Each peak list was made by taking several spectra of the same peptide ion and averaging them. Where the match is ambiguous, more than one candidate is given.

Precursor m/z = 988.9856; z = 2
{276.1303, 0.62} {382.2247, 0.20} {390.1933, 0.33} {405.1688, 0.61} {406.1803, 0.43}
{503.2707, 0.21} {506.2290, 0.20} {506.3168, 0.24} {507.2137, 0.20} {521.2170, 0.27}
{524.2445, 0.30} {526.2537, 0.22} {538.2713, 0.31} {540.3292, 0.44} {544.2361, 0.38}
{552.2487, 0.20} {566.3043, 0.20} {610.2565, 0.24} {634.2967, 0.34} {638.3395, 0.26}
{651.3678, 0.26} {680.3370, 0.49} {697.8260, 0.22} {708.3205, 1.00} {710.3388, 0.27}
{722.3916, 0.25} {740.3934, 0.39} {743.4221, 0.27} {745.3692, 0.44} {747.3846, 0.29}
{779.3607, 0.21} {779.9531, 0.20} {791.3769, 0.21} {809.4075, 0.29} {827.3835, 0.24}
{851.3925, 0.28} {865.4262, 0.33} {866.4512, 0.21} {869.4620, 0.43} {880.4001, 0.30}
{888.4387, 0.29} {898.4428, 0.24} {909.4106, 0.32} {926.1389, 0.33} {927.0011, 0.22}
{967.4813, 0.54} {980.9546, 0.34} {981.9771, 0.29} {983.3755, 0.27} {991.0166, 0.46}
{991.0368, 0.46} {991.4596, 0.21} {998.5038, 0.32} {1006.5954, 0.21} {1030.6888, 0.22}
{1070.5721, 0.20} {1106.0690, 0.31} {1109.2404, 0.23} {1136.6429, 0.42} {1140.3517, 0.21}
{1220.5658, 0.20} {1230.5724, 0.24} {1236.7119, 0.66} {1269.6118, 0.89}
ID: FQEFGVAEAEFALYDIK
Confidence in the match: 99%
Molecular formula: C94H133N19O28 | Matched intensity: 27%
What each peak is: b2 276.1303, b3 405.1688, y4 538.2713, y5 651.3678, a6 680.3370, b6 708.3205, y6 722.3916, b7 779.3607, y15 2+ 851.3925, y7 869.4620, y8 998.5038, y11 1269.6118

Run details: The sample material stems from Zea mays. Peptides were fragmented with CID.